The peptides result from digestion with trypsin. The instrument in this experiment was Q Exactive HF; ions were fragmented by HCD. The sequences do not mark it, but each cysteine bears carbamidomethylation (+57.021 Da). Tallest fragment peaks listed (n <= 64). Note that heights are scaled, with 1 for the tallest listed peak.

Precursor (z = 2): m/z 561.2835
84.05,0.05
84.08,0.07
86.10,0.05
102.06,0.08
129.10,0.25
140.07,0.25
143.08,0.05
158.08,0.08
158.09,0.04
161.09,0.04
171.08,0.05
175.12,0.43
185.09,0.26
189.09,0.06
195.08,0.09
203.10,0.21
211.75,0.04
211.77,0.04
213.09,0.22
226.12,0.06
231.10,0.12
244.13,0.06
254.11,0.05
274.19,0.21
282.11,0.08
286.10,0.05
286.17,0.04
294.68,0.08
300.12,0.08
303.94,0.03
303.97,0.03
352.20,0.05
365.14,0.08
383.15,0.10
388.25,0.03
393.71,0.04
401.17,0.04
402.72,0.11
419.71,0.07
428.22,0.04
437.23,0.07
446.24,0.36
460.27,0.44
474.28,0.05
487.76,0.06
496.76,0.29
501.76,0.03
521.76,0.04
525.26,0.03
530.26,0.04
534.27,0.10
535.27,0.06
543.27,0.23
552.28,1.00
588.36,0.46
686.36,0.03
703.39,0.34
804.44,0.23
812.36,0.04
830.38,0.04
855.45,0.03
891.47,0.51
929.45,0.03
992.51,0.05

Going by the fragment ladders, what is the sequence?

The precursor sits at m/z 561.2835 with charge 2+, so the neutral mass is 1120.552 Da.

y ions read from the C-terminal end; the starting point is water plus a proton (19.018):
y1 175.12: +156.10 = R
y2 274.19: +99.07 = V
y3 460.27: +186.08 = W
y4 588.36: +128.09 = K
y5 703.39: +115.03 = D
y6 804.44: +101.05 = T
y7 891.47: +87.03 = S
y8 992.51: +101.04 = T
Last y ion to MH+: 129.05 = E

Calculated mass 1120.551 Da; matched peptide ETSTDKWVR.

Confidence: near certain
Identified fragments: 175.12 -> y1 | 274.19 -> y2 | 460.27 -> y3 | 588.36 -> y4 | 294.68 -> y4++ | 703.39 -> y5 | 352.20 -> y5++ | 804.44 -> y6 | 402.72 -> y6++ | 891.47 -> y7 | 446.24 -> y7++ | 992.51 -> y8 | 496.76 -> y8++ | 231.10 -> b2 | 158.09 -> y1-NH3 | 286.17 -> y4-NH3++ | 686.36 -> y5-NH3 | 393.71 -> y6-H2O++ | 437.23 -> y7-H2O++ | 487.76 -> y8-H2O++ | 213.09 -> b2-H2O | 300.12 -> b3-H2O | 401.17 -> b4-H2O | 102.06 -> a1 | 203.10 -> a2 | 552.28 -> parent-H2O++ | 161.09 -> int(TS-CO) | 171.08 -> int(TS-H2O) | 189.09 -> int(TS) | 244.13 -> int(DK) | 84.05 -> immonium E-H2O | 84.08 -> immonium K-NH3